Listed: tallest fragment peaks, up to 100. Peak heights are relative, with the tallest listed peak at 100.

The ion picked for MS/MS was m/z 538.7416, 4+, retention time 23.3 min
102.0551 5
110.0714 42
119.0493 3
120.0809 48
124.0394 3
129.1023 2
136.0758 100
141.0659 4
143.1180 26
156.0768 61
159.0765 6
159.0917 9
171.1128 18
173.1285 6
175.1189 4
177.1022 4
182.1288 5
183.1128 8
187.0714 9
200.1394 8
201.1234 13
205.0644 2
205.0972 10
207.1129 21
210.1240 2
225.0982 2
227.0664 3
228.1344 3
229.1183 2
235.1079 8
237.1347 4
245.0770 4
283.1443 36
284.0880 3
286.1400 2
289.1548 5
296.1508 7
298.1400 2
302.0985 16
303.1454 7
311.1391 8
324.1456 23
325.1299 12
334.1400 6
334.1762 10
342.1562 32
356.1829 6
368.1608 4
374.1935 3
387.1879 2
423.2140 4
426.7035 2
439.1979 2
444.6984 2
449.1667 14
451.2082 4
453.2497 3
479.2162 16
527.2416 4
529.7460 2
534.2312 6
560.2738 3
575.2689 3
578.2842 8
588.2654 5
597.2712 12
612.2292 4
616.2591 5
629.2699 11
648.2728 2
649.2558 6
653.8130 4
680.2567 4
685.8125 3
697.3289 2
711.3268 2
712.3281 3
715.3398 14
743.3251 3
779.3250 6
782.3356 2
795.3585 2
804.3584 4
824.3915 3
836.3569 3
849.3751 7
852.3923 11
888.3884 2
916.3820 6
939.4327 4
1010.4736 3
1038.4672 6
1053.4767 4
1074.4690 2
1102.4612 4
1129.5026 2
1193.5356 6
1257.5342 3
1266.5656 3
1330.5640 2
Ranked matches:
1) VAYFGEDIGM(+15.99)NSHHVHWH: 99%
Mods: oxidation on M10
Share of listed intensity explained: 78%
Cleavages seen: 14 of 17
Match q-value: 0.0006
Interpreted peaks: 156.0768 -> y1, 342.1562 -> y2, 479.2162 -> y3, 578.2842 -> y4, 715.3398 -> y5, 426.7035 -> y6^2+, 939.4327 -> y7, 1053.4767 -> y8, 527.2416 -> y8^2+, 1257.5342 -> y10, 629.2699 -> y10^2+, 685.8125 -> y11^2+, 743.3251 -> y12^2+, 836.3569 -> y14^2+, 171.1128 -> b2, 334.1762 -> b3, 782.3356 -> b7, 324.1456 -> y2-H2O, 560.2738 -> y4-H2O, 1193.5356 -> y10-CH4SO, 597.2712 -> y10-CH4SO^2+, 653.8130 -> y11-CH4SO^2+, 711.3268 -> y12-CH4SO^2+, 804.3584 -> y14-CH4SO^2+, 779.3250 -> b14-NH3^2+, 143.1180 -> a2, 159.0765 -> GE-CO internal, 177.1022 -> FG-CO internal, 187.0714 -> GE internal, 201.1234 -> DI-CO internal, 205.0644 -> GM(+15.99) internal, 205.0972 -> FG internal, 207.1129 -> AY-CO internal, 225.0982 -> SH internal, 227.0664 -> ED-H2O internal, 229.1183 -> DI internal, 235.1079 -> AY internal, 237.1347 -> HV internal, 245.0770 -> ED internal, 283.1443 -> YF-CO internal, 284.0880 -> GED-H2O internal, 286.1400 -> DIG internal, 302.0985 -> GED internal, 311.1391 -> YF internal, 334.1400 -> FGE internal, 368.1608 -> YFG internal, 374.1935 -> HHV internal, 423.2140 -> VHW internal, 439.1979 -> AYFG internal, 449.1667 -> FGED internal, 102.0551 -> imm(E), 110.0714 -> imm(H), 120.0809 -> imm(F), 136.0758 -> imm(Y), 159.0917 -> imm(W)

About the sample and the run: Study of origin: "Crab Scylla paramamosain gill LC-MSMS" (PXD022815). Species of origin: Scylla paramamosain. Proteins were subjected to digestion with trypsin. Instrument: Orbitrap Fusion Lumos; fragmentation: HCD.